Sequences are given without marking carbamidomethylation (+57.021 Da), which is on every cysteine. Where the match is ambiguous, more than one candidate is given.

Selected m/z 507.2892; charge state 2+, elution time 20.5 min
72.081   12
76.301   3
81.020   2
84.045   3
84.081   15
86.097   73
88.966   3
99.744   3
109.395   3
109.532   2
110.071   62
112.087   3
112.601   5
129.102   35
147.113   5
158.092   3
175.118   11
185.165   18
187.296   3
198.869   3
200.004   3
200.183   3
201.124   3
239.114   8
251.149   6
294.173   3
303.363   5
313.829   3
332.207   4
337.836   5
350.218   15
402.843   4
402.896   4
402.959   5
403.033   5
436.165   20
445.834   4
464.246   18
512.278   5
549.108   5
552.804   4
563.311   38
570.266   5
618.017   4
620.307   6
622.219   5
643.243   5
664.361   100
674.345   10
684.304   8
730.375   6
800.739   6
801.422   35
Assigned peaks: 72.081 imm(V) | 86.097 imm(L/I) | 110.071 imm(H) | 112.087 imm(R-NH3) | 158.092 y(1)-NH3 | 175.118 y(1) | 185.165 a(2) | 201.124 TV internal | 239.114 HT internal | 251.149 LH internal | 332.207 b(3)-H2O | 350.218 b(3) | 464.246 y(4) | 563.311 y(5) | 664.361 y(6) | 801.422 y(7)
First choice: VLHTVTTSR (confidence 99%)
PTMs: none; Monoisotopic mass: 1012.5665 Da; Bond coverage: 5 of 8; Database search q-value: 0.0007; From protein: Eukaryotic translation initiation factor 3 subunit D (A0A5K4F2J9); Residues: 264-272; Observed mass: 1012.564 Da

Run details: Biological source: Schistosoma mansoni. Recorded for this sample: material: esophageal fragment of adult worm; time: adult, 45 days after mouse infection. For digestion, trypsin was used. What were the spectra measured on? Q Exactive HF.